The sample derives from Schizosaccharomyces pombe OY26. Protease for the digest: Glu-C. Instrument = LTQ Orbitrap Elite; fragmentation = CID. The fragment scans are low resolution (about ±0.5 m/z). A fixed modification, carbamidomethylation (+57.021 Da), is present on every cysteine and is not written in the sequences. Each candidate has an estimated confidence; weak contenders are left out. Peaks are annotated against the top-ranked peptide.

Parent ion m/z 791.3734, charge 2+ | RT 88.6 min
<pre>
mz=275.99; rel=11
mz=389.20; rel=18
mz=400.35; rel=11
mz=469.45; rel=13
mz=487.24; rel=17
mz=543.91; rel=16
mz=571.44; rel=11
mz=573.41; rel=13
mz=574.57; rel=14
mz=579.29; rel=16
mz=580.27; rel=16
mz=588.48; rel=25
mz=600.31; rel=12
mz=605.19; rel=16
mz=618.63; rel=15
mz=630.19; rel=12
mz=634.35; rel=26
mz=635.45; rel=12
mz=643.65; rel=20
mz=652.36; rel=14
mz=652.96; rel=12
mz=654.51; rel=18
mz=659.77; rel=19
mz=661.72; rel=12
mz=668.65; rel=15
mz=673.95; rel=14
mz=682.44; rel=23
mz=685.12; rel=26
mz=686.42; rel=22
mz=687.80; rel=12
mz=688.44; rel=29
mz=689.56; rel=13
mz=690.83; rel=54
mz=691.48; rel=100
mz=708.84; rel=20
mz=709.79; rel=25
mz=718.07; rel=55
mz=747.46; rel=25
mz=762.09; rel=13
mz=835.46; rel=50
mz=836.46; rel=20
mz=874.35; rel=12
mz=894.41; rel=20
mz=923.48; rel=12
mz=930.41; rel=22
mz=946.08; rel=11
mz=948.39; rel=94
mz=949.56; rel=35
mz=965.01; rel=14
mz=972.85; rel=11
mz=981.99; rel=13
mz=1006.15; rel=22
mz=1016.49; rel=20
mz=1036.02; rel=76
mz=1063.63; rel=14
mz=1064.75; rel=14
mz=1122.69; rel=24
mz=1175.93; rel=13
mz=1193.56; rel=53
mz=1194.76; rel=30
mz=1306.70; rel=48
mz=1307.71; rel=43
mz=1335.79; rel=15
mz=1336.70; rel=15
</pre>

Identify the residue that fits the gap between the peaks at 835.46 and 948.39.
The interval measures 112.93 and matches leucine or isoleucine (L/I), residue mass 113.08.

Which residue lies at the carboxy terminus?
Residue: glutamate (E).

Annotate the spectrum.
389.20 (y4), 634.35 (y7 +SSA), 747.46 (y8 +L), 894.41 (y9 +F), 573.41 (b6), 688.44 (b7 +D), 835.46 (b8 +F), 948.39 (b9 +L), 1122.69 (b11 +SS), 1193.56 (b12 +A), 1306.70 (b13 +L), 718.07 (b15^2 +GA), 930.41 (b9-H2O), 635.45 (y7 13C), 689.56 (b7 13C), 836.46 (b8 13C), 949.56 (b9 13C), 1194.76 (b12 13C), 1307.71 (b13 13C)

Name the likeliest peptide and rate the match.
- GGEKSNDFLSSALGAE, secure